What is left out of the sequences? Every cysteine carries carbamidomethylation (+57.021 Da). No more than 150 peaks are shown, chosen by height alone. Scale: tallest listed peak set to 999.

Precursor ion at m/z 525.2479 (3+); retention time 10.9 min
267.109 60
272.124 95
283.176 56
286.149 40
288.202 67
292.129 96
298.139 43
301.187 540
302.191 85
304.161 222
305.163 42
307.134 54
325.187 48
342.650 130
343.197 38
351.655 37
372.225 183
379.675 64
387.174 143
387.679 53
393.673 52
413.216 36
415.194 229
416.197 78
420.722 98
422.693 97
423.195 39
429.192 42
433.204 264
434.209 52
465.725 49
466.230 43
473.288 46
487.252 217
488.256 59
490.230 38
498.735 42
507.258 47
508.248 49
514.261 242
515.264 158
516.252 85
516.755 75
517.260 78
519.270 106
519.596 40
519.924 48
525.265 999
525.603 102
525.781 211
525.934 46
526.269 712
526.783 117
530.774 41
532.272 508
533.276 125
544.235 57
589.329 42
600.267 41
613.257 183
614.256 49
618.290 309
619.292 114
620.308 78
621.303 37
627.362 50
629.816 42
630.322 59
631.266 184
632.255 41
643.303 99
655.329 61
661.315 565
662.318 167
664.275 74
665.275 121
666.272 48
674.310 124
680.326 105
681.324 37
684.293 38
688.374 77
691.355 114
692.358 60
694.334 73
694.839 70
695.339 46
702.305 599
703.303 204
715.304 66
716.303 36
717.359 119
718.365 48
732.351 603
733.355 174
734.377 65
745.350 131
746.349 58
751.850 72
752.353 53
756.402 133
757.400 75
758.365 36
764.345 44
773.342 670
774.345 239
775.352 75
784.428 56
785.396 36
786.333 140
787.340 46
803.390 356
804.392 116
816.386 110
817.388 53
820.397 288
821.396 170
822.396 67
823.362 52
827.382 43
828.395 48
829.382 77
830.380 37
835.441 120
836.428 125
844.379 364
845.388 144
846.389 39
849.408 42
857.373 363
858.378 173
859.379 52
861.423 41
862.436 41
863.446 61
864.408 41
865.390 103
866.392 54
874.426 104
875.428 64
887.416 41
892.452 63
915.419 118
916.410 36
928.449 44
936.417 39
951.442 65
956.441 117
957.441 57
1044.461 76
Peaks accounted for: 301.187 (y(3)+), 372.225 (y(4)+), 487.252 (y(5)+), 618.290 (y(6)+), 717.359 (y(7)+), 629.816 (y(12)++), 694.334 (y(13)++), 751.850 (y(14)++), 600.267 (b(5)+), 715.304 (b(6)+), 786.333 (b(7)+), 393.673 (b(7)++), 857.373 (b(8)+), 429.192 (b(8)++), 956.441 (b(9)+), 283.176 (y(3)-H2O+), 621.303 (y(12)-NH3++), 292.129 (b(5)-NH3++), 829.382 (a(8)+), 928.449 (a(9)+), 302.191 (y(3)+ iso1), 488.256 (y(5)+ iso1), 619.292 (y(6)+ iso1), 630.322 (y(12)++ iso1), 694.839 (y(13)++ iso1), 695.339 (y(13)++ iso2), 716.303 (b(6)+ iso1), 718.365 (y(7)+ iso1), 752.353 (y(14)++ iso1), 787.340 (b(7)+ iso1), 830.380 (a(8)+ iso1), 858.378 (b(8)+ iso1), 859.379 (b(8)+ iso2), 957.441 (b(9)+ iso1)
Match: ADEQRDAAVMDAPGK, probability 99%
PTMs: none | Theoretical neutral mass: 1572.7202 Da | Precursor error: +1.0 ppm | Matched intensity: 20% | Backbone bonds with an ion: 11 of 14 | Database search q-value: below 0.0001 | Residues the ladder does not order: Q4-R5, P13-K15

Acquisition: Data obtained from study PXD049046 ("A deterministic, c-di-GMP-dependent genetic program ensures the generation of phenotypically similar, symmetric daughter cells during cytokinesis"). The biological source of the sample is Myxococcus xanthus. Digestion: trypsin. MS instrument: Orbitrap Exploris 480 | fragmentation: HCD.